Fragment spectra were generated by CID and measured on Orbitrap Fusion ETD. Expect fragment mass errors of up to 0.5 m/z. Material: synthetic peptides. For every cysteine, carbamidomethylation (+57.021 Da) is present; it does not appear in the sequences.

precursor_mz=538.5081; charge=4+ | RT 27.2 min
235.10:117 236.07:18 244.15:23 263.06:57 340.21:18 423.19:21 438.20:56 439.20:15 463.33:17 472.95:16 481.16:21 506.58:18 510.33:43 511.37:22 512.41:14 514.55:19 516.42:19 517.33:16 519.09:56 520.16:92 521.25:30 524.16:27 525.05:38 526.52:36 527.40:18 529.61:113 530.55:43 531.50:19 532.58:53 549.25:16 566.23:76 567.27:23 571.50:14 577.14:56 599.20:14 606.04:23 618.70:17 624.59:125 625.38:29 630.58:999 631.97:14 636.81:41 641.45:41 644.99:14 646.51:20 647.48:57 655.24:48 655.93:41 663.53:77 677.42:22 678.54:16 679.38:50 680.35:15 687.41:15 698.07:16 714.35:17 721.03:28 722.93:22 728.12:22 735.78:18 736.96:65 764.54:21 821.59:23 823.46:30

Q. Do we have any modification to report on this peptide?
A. None.

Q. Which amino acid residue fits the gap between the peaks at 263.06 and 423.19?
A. The peaks are 160.13 apart, matching cysteine (C) with carbamidomethylation with residue mass 160.03.

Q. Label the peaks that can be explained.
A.
235.10  a2
244.15  y2
263.06  b2
423.19  b3
438.20  y4
439.20  y4 isotope
566.23  y5
567.27  y5 isotope
630.58  y16+++
647.48  y11++
655.24  b11++
679.38  y6
680.35  y6 isotope
721.03  y12++
736.96  b12++
764.54  y13++
821.59  y14++

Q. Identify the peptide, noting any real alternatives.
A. YVCSNSFSHNLYLQGHPK, probability 0.99

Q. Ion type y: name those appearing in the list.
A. y2, y4, y5, y6, y11, y12, y13, y14 and y16.

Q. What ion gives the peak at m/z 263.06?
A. For m/z 263.06, the assignment is b2: the first 2 residues (YV), charge 1+.

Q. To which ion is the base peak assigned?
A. The ion y16+++ gives the peak at m/z 630.58; it corresponds to the last 16 residues (CSNSFSHNLYLQGHPK), charge 3+.

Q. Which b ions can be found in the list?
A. b2, b3, b11 and b12.